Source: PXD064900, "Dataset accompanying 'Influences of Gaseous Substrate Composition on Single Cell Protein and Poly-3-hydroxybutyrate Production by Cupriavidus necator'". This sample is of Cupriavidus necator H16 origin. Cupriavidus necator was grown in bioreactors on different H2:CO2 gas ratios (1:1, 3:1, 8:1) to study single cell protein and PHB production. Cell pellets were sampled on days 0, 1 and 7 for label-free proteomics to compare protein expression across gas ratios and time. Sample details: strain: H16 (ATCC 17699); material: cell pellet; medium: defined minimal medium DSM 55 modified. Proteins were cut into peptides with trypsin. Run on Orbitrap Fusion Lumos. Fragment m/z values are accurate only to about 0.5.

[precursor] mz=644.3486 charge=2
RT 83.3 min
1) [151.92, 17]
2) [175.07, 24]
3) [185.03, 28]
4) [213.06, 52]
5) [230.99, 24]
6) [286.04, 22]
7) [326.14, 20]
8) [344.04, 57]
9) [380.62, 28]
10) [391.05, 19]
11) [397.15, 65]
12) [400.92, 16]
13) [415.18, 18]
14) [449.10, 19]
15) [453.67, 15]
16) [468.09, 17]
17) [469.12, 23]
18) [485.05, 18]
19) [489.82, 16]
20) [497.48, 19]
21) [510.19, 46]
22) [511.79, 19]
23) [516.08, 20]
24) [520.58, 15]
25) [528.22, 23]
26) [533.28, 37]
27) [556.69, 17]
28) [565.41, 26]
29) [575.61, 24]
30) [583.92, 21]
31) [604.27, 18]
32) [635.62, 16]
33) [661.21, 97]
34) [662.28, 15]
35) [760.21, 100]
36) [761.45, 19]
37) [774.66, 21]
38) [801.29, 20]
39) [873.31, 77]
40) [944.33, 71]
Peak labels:
175.07 → y1
213.06 → b2-H2O
230.99 → b2
286.04 → y2-H2O
326.14 → b3-H2O
344.04 → b3
380.62 → y7++
391.05 → y3
397.15 → b4-H2O
415.18 → b4
510.19 → b5-H2O
516.08 → y5-NH3
528.22 → b5
533.28 → y5
661.21 → y6
662.28 → y6 isotope
760.21 → y7
873.31 → y8
944.33 → y9
Likeliest peptide: ETLALVQAASER
Confidence: near certain, 99%
Modifications: none | Calculated mass: 1286.6830 Da | Error: -0.3 ppm | Intensity explained: 67% | Bonds covered: 8 of 11 | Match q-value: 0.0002 | From protein: Arsenate reductase (arsC2, Q0K5S8) | Protein positions: 15-26 | Residues the ladder does not order: E1-T2, S10-E11